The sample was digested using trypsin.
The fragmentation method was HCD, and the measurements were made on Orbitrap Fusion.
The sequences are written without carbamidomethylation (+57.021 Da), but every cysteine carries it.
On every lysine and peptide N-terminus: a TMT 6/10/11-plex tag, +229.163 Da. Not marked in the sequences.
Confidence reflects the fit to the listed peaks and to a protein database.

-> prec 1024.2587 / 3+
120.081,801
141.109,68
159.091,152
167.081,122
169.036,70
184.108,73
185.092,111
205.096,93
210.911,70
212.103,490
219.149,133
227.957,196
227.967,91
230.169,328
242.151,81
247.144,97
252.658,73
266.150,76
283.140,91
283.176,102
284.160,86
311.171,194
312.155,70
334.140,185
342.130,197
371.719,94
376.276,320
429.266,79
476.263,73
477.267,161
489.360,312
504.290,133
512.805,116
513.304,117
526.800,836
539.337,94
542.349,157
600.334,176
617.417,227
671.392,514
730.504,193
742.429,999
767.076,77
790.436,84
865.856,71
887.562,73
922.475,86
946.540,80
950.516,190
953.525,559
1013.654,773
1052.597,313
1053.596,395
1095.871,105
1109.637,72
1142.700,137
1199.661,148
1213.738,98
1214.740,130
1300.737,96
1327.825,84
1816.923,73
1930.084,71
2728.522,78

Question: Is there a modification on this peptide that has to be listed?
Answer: Modifications to report: none.

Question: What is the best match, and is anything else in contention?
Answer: QALEAPNVFVFGELLAEPSVLQLK, 0.99

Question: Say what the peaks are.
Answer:
  376.276 y1
  489.360 y2
  617.417 y3
  730.504 y4
  1013.654 y7
  1142.700 y8
  1213.738 y9
  429.266 b2
  542.349 b3
  671.392 b4
  742.429 b5
  953.525 b7
  1052.597 b8
  1199.661 b9
  167.081 internal PS-H2O
  184.108 internal PN-CO
  185.092 internal PS
  205.096 internal FG
  212.103 internal PN
  219.149 internal VF-CO
  242.151 internal LQ
  247.144 internal VF
  266.150 internal PSV-H2O
  283.140 internal APN
  284.160 internal PSV
  311.171 internal PNV
  334.140 internal FGE
  120.081 Imm-F
  230.169 whole tag
  1053.596 b8 isotope
  1214.740 y9 isotope

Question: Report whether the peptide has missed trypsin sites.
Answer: Count: 0.

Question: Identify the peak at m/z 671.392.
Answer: m/z 671.392 = b4; the first 4 residues (QALE), charge 1+.

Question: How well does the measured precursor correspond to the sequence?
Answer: We calculate m/z 1024.2579, so the error is +0.7 ppm.